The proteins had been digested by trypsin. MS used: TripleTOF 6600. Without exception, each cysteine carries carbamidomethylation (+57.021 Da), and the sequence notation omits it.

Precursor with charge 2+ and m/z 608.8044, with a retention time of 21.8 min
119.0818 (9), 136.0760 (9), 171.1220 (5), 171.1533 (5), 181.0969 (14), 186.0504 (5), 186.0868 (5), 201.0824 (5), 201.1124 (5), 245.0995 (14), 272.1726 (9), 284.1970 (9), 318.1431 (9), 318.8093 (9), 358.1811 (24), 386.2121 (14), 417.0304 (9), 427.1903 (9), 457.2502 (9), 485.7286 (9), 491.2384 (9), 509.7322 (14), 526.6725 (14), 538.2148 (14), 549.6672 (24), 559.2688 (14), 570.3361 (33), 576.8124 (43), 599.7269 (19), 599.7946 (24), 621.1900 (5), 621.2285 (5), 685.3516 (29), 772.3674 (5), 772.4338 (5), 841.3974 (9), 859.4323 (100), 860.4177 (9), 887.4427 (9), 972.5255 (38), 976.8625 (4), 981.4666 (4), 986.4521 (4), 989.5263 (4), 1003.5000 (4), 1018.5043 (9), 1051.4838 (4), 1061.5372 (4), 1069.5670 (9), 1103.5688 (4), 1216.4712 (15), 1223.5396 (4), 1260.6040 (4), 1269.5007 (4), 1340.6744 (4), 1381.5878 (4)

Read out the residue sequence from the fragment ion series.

The 2+ precursor ion, m/z 608.8044, has neutral mass 1215.594 Da.

y series from the C-terminal end, starting value H2O + H+ (19.018):
y2 272.1726: +253.1548 = a gap consistent with P + R
y3 386.2121: +114.0395 = N
y4 457.2502: +71.0381 = A
y5 570.3361: +113.0859 = L/I
y6 685.3516: +115.0155 = D
y8 859.4323: +174.0807 = maybe S + S
y9 972.5255: +113.0932 = L/I
y10 1069.5670: +97.0415 = P
Last y ion to whole peptide (MH+): 147.03 = M(+15.99)

b-ion series, N-terminus onward, starting at 1.007 (a proton):
b2 245.0995: +244.0922 = a gap consistent with M(+15.99) + P
b3 358.1811: +113.0816 = L/I

Partial sequence: M[+15.9949]PL[gap 174.0807]DLAN[gap 253.1548]. I and L are not distinguished.

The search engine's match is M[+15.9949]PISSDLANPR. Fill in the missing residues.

174.0807: SS, 174.064 by calculation
253.1548: PR, 253.154 by calculation
Peptide mass: 1215.592 Da (calculated).

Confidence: 99%
Identified fragments:
181.0969 → b2-CH4SO
186.0868 → AN internal
245.0995 → b2
272.1726 → y2
358.1811 → b3
386.2121 → y3
457.2502 → y4
570.3361 → y5
599.7946 → precursor-H2O^2
685.3516 → y6
859.4323 → y8
972.5255 → y9
1069.5670 → y10